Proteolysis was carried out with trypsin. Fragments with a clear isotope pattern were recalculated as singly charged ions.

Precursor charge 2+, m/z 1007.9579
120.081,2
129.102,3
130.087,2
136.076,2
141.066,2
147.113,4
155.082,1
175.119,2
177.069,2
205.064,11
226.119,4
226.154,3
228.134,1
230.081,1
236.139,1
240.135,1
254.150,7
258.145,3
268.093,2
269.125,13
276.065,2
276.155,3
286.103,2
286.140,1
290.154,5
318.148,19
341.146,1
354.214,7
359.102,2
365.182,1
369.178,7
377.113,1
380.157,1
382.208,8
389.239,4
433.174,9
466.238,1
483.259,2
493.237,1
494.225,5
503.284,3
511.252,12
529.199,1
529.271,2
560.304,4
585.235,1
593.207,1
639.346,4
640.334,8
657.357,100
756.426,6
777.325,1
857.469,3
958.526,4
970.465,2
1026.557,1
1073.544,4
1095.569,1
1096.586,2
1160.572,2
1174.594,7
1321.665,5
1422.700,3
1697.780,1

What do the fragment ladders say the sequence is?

Precursor (2+) at m/z 1007.9579: neutral mass 2013.901 Da.

The y series goes from the C-terminus, and its starting value is water plus a proton (19.018):
y1 147.113: +128.095 = K
y2 276.155: +129.042 = E
y3 389.239: +113.084 = L/I
y4 503.284: +114.045 = N
y5 560.304: +57.020 = G
y6 657.357: +97.053 = P
y7 756.426: +99.069 = V
y8 857.469: +101.043 = T
y9 958.526: +101.057 = T
y10 1073.544: +115.018 = D
y11 1174.594: +101.050 = T
y12 1321.665: +147.071 = F
y13 1422.700: +101.035 = T
Delta mass, final y ion to intact peptide (MH+): 592.21 = a gap (residues unknown)

b series, read from the N-terminus, starting from a proton (1.007):
b2 205.064: +204.057 = a gap (could be G + M(+15.99), in either order)
b3 318.148: +113.084 = L/I
b4 433.174: +115.026 = D
b5 593.207: +160.033 = C(+57.02)

Partial sequence: [gap 204.057]LDC(+57.02)TFTDTTVPGNLEK. L stands for leucine or isoleucine, which have the same mass.

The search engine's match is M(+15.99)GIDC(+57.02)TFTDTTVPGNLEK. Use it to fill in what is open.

204.057 = M(+15.99)G (calculated 204.057)
Calculated mass 2013.902 Da; observed 2013.901 Da.

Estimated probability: 99%
Peaks accounted for: 120.081 immonium F, 129.102 y1-18, 130.087 y1-17, 141.066 b2-64, 147.113 y1, 155.082 int. PG, 177.069 a2, 205.064 b2, 228.134 int. NL, 254.150 b3-64, 258.145 y2-18, 269.125 int. PGN, 276.065 int. DC(+57.02), 276.155 y2, 286.140 int. GID, 290.154 a3, 318.148 b3, 359.102 int. DC(+57.02)T-18, 369.178 b4-64, 377.113 int. DC(+57.02)T, 382.208 int. PGNL, 389.239 y3, 433.174 b4, 503.284 y4, 511.252 int. PGNLE, 560.304 y5, 593.207 b5, 639.346 y6-18, 640.334 y6-17, 657.357 y6, 756.426 y7, 777.325 b7-64, 857.469 y8, 958.526 y9, 1073.544 y10, 1174.594 y11, 1321.665 y12, 1422.700 y13, 1697.780 y15